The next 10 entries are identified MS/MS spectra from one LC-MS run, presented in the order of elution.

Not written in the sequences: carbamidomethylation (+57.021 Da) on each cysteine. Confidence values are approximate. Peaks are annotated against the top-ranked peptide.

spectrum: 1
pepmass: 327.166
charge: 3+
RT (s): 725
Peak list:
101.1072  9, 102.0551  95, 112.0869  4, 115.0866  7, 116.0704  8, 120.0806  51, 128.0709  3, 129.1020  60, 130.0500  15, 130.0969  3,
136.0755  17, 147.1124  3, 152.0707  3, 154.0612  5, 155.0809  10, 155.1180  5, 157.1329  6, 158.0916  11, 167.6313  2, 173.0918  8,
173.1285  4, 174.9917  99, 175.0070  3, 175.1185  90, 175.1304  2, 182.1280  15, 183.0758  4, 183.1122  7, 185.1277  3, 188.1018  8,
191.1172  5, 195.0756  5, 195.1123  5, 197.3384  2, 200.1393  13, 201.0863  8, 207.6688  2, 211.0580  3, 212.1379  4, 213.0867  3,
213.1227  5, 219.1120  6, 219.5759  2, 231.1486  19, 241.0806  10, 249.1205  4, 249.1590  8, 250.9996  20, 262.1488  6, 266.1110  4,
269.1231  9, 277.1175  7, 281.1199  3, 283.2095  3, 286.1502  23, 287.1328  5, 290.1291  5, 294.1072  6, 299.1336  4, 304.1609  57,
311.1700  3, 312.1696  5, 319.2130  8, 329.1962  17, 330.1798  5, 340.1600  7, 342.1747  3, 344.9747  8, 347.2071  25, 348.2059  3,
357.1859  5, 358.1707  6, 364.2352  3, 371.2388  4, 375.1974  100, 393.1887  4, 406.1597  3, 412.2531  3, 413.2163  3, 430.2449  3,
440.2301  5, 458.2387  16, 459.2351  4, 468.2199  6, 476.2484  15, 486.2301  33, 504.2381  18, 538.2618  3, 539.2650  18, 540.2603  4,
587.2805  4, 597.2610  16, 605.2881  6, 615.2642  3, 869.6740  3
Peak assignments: 175.1185 y1, 304.1609 y2, 375.1974 y3, 188.1018 y3++, 504.2381 y4, 200.1393 b2, 347.2071 b3, 476.2484 b4, 605.2881 b5, 158.0916 y1-NH3, 286.1502 y2-H2O, 287.1328 y2-NH3, 357.1859 y3-H2O, 358.1707 y3-NH3, 486.2301 y4-H2O, 182.1280 b2-H2O, 183.1122 b2-NH3, 329.1962 b3-H2O, 330.1798 b3-NH3, 458.2387 b4-H2O, 587.2805 b5-H2O, 101.1072 a1, 319.2130 a3, 173.0918 internal EA-CO, 183.0758 internal EA-H2O, 191.1172 internal AF-CO, 201.0863 internal EA, 219.1120 internal AF, 249.1205 internal FE-CO, 277.1175 internal FE, 406.1597 internal FEE, 102.0551 imm(E), 112.0869 imm(R-NH3), 120.0806 imm(F)
Best hit: KAFEEAER, probability 0.99
Explained intensity: 58%

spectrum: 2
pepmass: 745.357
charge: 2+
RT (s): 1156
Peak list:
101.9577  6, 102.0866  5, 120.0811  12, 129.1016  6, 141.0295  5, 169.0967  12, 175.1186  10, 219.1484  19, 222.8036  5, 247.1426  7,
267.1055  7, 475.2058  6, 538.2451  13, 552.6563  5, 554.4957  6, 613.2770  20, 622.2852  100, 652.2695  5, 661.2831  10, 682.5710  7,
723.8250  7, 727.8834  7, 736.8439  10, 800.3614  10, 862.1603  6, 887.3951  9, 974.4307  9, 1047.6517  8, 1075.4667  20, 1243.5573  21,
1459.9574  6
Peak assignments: 175.1186 y1, 800.3614 y7, 887.3951 y8, 974.4307 y9, 1075.4667 y10, 538.2451 y10++, 1243.5573 y12, 622.2852 y12++, 247.1426 b2, 613.2770 y12-H2O++, 219.1484 a2, 736.8439 p-NH3++, 169.0967 internal PA, 120.0811 imm(F)
Best hit: FVPATSSSSGHQER, probability 0.90
Explained intensity: 72%

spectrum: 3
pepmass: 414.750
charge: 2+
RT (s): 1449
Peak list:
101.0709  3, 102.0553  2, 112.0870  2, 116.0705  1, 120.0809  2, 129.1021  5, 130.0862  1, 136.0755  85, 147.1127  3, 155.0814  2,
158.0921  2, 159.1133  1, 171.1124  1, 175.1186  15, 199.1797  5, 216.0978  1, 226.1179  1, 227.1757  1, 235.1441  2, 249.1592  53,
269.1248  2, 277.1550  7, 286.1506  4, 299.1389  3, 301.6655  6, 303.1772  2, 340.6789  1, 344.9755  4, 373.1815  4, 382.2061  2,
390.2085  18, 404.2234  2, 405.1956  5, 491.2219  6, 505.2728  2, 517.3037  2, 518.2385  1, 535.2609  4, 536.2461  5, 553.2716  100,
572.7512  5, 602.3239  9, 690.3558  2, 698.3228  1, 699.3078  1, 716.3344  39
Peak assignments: 175.1186 y1, 303.1772 y2, 404.2234 y3, 505.2728 y4, 602.3239 y5, 301.6655 y5++, 227.1757 b2, 158.0921 y1-NH3, 286.1506 y2-NH3, 199.1797 a2, 101.0709 imm(Q), 112.0870 imm(R-NH3)
Best hit: IIPTTQR, probability 0.90
Explained intensity: 13%

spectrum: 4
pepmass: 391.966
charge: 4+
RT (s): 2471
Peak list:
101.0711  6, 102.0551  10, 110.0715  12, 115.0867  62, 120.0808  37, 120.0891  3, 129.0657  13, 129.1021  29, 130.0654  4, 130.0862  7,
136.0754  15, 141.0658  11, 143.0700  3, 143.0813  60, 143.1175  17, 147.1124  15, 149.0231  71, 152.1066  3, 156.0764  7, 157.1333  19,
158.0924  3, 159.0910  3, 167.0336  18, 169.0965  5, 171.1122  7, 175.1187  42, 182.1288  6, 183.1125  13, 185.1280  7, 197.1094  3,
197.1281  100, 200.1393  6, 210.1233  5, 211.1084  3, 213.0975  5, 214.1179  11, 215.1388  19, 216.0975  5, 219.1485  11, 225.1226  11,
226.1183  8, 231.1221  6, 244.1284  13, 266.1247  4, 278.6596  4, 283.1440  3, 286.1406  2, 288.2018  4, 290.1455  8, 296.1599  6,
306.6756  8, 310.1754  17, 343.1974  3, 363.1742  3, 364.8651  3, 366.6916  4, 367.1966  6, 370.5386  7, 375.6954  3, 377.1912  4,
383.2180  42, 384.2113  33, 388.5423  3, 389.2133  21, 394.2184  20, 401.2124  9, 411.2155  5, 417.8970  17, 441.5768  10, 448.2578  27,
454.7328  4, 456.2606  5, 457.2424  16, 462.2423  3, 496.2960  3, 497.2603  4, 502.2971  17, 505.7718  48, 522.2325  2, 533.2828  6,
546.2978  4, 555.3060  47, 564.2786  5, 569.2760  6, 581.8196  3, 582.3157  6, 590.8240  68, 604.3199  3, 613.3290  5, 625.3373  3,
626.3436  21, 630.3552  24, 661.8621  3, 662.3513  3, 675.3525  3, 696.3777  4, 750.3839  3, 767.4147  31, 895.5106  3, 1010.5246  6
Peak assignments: 175.1187 y1, 290.1455 y2, 389.2133 y3, 502.2971 y4, 630.3552 y5, 767.4147 y6, 384.2113 y6++, 895.5106 y7, 448.2578 y7++, 505.7718 y8++, 370.5386 y9+++, 590.8240 y10++, 394.2184 y10+++, 626.3436 y11++, 417.8970 y11+++, 661.8621 y12++, 441.5768 y12+++, 158.0924 y1-NH3, 613.3290 y5-NH3, 306.6756 y5-H2O++, 750.3839 y6-NH3, 375.6954 y6-NH3++, 497.2603 y8-NH3++, 546.2978 y9-H2O++, 581.8196 y10-H2O++, 582.3157 y10-NH3++, 225.1226 b2-H2O, 296.1599 b3-H2O, 367.1966 b4-H2O, 102.0551 a1, 215.1388 a2, 115.0867 internal AA-CO, 143.0813 internal AA, 143.1175 internal AV-CO, 157.1333 internal LA-CO, 171.1122 internal AV, 185.1280 internal LA, 214.1179 internal AAA, 244.1284 internal DK, 266.1247 internal HQ, 286.1406 internal AVD, 343.1974 internal VDK, 101.0711 imm(Q), 110.0715 imm(H)
Best hit: ELAAAVDKHQIVDR, probability 0.99
Explained intensity: 53%

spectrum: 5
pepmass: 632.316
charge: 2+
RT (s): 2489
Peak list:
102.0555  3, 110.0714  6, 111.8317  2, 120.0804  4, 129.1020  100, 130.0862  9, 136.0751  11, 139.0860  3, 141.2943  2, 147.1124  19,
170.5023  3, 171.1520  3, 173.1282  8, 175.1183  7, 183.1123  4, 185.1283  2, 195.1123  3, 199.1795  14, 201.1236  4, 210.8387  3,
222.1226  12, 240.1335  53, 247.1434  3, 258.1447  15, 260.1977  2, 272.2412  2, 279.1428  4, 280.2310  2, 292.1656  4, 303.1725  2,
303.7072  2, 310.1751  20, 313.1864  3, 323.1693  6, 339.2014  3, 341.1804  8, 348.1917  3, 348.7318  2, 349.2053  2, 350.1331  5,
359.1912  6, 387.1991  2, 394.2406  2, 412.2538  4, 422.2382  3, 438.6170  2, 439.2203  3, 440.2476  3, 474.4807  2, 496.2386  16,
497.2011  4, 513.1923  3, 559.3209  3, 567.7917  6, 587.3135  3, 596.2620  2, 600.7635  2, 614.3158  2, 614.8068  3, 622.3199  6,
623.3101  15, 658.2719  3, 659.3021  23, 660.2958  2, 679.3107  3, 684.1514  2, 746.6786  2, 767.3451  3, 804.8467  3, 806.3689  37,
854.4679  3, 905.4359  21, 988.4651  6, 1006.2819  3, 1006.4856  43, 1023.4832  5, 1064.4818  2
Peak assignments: 147.1124 y1, 310.1751 y2, 439.2203 y3, 496.2386 y4, 659.3021 y5, 806.3689 y6, 905.4359 y7, 1006.4856 y8, 567.7917 y9++, 258.1447 b2, 359.1912 b3, 129.1020 y1-H2O, 130.0862 y1-NH3, 292.1656 y2-H2O, 988.4651 y8-H2O, 240.1335 b2-H2O, 341.1804 b3-H2O, 440.2476 b4-H2O, 587.3135 b5-H2O, 102.0555 a1, 623.3101 p-H2O++, 173.1282 internal TV-CO, 183.1123 internal TV-H2O, 201.1236 internal TV, 247.1434 internal VF, 348.1917 internal TVF, 350.1331 internal YGE, 497.2011 internal FYGE, 120.0804 imm(F), 136.0751 imm(Y)
Best hit: EKTVFYGEYK, probability 0.99
Explained intensity: 74%

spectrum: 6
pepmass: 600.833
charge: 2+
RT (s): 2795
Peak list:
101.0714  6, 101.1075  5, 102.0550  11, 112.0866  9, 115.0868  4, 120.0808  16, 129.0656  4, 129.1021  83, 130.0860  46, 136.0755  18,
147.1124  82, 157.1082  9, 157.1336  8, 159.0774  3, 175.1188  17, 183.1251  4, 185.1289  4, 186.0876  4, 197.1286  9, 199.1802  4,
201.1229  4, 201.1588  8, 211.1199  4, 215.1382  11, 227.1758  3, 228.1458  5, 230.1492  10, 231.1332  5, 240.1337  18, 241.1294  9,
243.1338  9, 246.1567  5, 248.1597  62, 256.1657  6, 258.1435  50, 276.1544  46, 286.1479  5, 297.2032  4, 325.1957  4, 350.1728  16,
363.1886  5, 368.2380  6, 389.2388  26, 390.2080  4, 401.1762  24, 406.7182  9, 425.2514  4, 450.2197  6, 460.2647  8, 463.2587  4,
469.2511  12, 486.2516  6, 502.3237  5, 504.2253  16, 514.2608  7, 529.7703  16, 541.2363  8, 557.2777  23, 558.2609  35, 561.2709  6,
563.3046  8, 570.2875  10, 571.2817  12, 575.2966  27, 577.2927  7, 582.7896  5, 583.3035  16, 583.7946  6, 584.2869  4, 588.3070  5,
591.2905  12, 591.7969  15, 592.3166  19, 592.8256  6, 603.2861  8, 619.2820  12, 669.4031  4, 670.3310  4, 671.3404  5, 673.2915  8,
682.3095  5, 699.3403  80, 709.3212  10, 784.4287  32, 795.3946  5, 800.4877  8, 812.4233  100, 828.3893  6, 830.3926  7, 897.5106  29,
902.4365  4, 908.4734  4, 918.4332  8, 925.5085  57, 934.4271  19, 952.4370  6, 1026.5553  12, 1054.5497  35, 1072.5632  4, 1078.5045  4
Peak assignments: 147.1124 y1, 276.1544 y2, 389.2388 y3, 502.3237 y4, 800.4877 y7, 286.1479 b2, 401.1762 b3, 514.2608 b4, 571.2817 b5, 699.3403 b6, 350.1728 b6++, 812.4233 b7, 406.7182 b7++, 925.5085 b8, 463.2587 b8++, 1054.5497 b9, 129.1021 y1-H2O, 130.0860 y1-NH3, 258.1435 y2-H2O, 682.3095 b6-NH3, 795.3946 b7-NH3, 908.4734 b8-NH3, 784.4287 a7, 897.5106 a8, 1026.5553 a9, 592.3166 p-NH3++, 186.0876 internal GQ, 199.1802 internal II-CO, 215.1382 internal IE-CO, 227.1758 internal II, 243.1338 internal IE, 101.0714 imm(Q), 101.1075 imm(K), 102.0550 imm(E), 112.0866 imm(R-NH3)
Best hit: REDIGQIIEK, probability 0.99
Explained intensity: 58%

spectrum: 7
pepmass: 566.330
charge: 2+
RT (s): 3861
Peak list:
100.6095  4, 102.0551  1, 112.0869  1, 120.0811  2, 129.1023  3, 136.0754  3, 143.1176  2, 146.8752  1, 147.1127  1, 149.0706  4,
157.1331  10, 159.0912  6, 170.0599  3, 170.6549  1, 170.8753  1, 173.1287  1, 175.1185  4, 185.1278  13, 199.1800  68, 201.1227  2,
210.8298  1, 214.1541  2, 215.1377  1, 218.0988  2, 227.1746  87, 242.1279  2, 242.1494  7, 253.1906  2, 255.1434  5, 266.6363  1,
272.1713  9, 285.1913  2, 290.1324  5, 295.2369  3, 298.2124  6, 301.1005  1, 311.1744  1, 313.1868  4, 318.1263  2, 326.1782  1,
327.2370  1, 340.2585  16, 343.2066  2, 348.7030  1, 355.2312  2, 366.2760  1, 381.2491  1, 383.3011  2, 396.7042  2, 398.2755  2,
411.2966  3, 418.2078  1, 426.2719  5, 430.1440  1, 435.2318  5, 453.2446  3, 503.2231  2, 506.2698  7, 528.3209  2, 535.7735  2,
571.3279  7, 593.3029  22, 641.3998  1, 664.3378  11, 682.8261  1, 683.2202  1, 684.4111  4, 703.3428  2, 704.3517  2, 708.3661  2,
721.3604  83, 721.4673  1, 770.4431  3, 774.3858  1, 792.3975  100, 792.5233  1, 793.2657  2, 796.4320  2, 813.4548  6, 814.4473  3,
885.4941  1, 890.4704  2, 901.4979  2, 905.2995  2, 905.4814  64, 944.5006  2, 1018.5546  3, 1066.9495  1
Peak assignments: 175.1185 y1, 272.1713 y2, 435.2318 y3, 506.2698 y4, 593.3029 y5, 664.3378 y6, 721.3604 y7, 792.3975 y8, 396.7042 y8++, 905.4814 y9, 453.2446 y9++, 227.1746 b2, 340.2585 b3, 411.2966 b4, 255.1434 y2-NH3, 418.2078 y3-NH3, 774.3858 y8-H2O, 199.1800 a2, 383.3011 a4, 157.1331 internal IA-CO, 185.1278 internal IA, 242.1494 internal IAG, 298.2124 internal LIA, 313.1868 internal IAGA, 355.2312 internal LIAG, 112.0869 imm(R-NH3), 136.0754 imm(Y)
Best hit: LLIAGASAYPR, probability 0.99
Explained intensity: 80%

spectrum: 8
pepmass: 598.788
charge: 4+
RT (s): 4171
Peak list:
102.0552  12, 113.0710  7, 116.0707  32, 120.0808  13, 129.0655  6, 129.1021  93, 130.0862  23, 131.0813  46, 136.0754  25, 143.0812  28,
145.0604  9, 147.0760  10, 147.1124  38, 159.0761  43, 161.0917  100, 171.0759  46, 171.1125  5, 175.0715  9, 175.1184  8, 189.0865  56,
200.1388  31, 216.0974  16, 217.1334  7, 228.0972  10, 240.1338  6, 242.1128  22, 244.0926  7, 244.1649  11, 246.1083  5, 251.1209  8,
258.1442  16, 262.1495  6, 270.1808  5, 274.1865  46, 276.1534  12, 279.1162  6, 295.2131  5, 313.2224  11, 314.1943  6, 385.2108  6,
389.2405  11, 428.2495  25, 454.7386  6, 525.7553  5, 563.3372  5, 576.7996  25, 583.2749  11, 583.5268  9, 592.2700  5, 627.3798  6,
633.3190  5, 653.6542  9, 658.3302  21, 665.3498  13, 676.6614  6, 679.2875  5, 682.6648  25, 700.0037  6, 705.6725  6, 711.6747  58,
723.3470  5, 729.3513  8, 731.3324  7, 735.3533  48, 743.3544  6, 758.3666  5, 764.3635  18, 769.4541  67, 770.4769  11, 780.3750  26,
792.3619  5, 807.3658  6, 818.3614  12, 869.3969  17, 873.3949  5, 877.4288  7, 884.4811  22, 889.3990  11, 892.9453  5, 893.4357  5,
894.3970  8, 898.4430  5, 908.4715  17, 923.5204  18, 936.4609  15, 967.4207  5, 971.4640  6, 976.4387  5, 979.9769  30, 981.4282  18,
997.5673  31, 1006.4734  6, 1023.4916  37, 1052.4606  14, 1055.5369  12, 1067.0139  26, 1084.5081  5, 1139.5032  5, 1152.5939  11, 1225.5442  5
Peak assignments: 147.1124 y1, 276.1534 y2, 389.2405 y3, 665.3498 y5, 780.3750 y6, 908.4715 y7, 454.7386 y7++, 1055.5369 y8, 1152.5939 y9, 576.7996 y9++, 658.3302 y10++, 892.9453 y14++, 936.4609 y15++, 979.9769 y16++, 653.6542 y16+++, 1023.4916 y17++, 682.6648 y17+++, 1067.0139 y18++, 711.6747 y18+++, 735.3533 y19+++, 764.3635 y20+++, 189.0865 b2, 129.1021 y1-H2O, 130.0862 y1-NH3, 258.1442 y2-H2O, 971.4640 y16-NH3++, 171.0759 b2-H2O, 242.1128 b3-H2O, 161.0917 a2, 131.0813 internal SA-CO, 147.0760 internal SS-CO, 159.0761 internal SA, 175.0715 internal SS, 228.0972 internal SAS-H2O, 246.1083 internal SAS, 102.0552 imm(E), 120.0808 imm(F), 136.0754 imm(Y)
Best hit: TSASSSSSRPEYPFKDFEIEK, probability 0.99
Explained intensity: 59%
Likely co-fragmented peptide: AKLDPLGLDVR [z=2] - 175.1184 y1, 200.1388 b2, 274.1865 y2, 313.2224 b3, 428.2495 b4, 769.4541 y7, 884.4811 y8, 923.5204 b9, 997.5673 y9

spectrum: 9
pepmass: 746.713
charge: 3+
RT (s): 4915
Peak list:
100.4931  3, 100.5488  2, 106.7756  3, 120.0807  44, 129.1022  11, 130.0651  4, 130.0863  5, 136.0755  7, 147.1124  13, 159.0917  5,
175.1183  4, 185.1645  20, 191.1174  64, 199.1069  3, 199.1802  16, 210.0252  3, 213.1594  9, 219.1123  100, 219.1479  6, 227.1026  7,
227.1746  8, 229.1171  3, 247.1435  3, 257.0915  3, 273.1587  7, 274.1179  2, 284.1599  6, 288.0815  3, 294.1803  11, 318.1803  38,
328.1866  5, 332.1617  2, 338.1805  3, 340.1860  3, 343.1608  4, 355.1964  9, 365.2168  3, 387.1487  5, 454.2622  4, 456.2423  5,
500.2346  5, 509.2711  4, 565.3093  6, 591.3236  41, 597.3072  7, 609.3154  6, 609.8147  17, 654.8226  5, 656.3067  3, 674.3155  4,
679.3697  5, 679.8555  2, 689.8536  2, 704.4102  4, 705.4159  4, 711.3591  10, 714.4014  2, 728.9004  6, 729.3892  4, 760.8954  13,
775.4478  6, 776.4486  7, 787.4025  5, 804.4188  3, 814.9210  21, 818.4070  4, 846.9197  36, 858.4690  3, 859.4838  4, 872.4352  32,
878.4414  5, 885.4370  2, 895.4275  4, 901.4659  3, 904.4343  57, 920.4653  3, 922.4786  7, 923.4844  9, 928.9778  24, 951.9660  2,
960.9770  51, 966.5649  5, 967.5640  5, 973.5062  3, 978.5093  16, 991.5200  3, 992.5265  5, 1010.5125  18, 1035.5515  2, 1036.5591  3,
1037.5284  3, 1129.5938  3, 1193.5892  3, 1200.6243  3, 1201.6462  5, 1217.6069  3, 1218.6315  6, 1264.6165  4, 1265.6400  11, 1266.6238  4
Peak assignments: 147.1124 y1, 294.1803 y2, 365.2168 y3, 509.2711 y5, 656.3067 y6, 597.3072 y11++, 654.8226 y12++, 711.3591 y13++, 760.8954 y14++, 818.4070 y15++, 846.9197 y16++, 904.4343 y17++, 960.9770 y18++, 1010.5125 y19++, 219.1123 b2, 318.1803 b3, 129.1022 y1-H2O, 130.0863 y1-NH3, 973.5062 y10-CH4SO, 565.3093 y11-CH4SO++, 728.9004 y14-CH4SO++, 814.9210 y16-CH4SO++, 872.4352 y17-CH4SO++, 895.4275 y17-H2O++, 928.9778 y18-CH4SO++, 951.9660 y18-H2O++, 978.5093 y19-CH4SO++, 191.1174 a2, 185.1645 internal VI-CO, 213.1594 internal VI, 219.1479 internal FV-CO, 229.1171 internal ID, 247.1435 internal FV, 288.0815 internal DGD, 328.1866 internal VID, 387.1487 internal DGDV, 120.0807 imm(F)
Best hit: AFVIDGDVIDRPNGLM(ox)GSAFK, probability 0.99
Explained intensity: 67%

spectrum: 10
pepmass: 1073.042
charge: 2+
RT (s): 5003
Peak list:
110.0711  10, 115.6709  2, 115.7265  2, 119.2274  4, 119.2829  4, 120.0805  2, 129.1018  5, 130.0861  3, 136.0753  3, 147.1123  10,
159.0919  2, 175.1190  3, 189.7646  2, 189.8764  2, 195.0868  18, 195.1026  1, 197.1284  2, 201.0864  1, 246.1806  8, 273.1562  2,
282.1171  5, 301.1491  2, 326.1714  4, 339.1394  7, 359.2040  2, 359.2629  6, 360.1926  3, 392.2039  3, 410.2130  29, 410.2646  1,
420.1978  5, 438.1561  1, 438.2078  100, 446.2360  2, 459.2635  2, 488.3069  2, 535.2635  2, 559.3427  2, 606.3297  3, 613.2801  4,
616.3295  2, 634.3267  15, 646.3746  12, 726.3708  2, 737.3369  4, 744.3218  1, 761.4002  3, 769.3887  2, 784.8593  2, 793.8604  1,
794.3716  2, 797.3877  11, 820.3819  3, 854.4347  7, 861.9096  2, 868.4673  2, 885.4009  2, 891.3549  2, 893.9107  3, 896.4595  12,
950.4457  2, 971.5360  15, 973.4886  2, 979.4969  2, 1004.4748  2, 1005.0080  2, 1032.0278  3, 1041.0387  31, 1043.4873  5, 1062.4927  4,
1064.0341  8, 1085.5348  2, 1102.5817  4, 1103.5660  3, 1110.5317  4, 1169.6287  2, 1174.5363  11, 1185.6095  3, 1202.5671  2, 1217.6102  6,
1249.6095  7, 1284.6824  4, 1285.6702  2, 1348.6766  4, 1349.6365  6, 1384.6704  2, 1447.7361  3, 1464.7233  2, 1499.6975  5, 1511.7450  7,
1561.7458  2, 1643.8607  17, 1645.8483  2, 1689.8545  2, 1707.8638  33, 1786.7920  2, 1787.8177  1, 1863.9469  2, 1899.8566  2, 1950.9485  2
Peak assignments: 147.1123 y1, 246.1806 y2, 359.2629 y3, 488.3069 y4, 559.3427 y5, 646.3746 y6, 761.4002 y7, 971.5360 y9, 1102.5817 y10, 1249.6095 y11, 1348.6766 y12, 1511.7450 y13, 1707.8638 y15, 854.4347 y15++, 1863.9469 y17, 195.0868 b2, 282.1171 b3, 339.1394 b4, 438.2078 b5, 535.2635 b6, 634.3267 b7, 797.3877 b8, 896.4595 b9, 1043.4873 b10, 1174.5363 b11, 1384.6704 b13, 1499.6975 b14, 793.8604 b15++, 1786.7920 b17, 893.9107 b17++, 950.4457 b18++, 129.1018 y1-H2O, 130.0861 y1-NH3, 1185.6095 y11-CH4SO, 1284.6824 y12-CH4SO, 1447.7361 y13-CH4SO, 1643.8607 y15-CH4SO, 1689.8545 y15-H2O, 420.1978 b5-H2O, 979.4969 b10-CH4SO, 1110.5317 b11-CH4SO, 784.8593 b15-H2O++, 820.3819 b16-H2O++, 410.2130 a5, 606.3297 a7, 868.4673 a9, 1041.0387 p-CH4SO++, 1064.0341 p-H2O++, 197.1284 internal VP, 201.0864 internal AE, 301.1491 internal GSGV, 326.1714 internal PLD, 360.1926 internal PVY, 613.2801 internal PLDSAE, 737.3369 internal PVYVM(ox)M, 110.0711 imm(H), 136.0753 imm(Y)
Best hit: HGSGVPVYVM(ox)MPLDSAELVK, probability 0.99
Explained intensity: 83%

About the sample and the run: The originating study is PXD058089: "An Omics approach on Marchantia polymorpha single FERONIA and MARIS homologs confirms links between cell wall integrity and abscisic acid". organism=Marchantia polymorpha. The digestion used trypsin. Spectra were recorded on Q Exactive Plus using HCD fragmentation.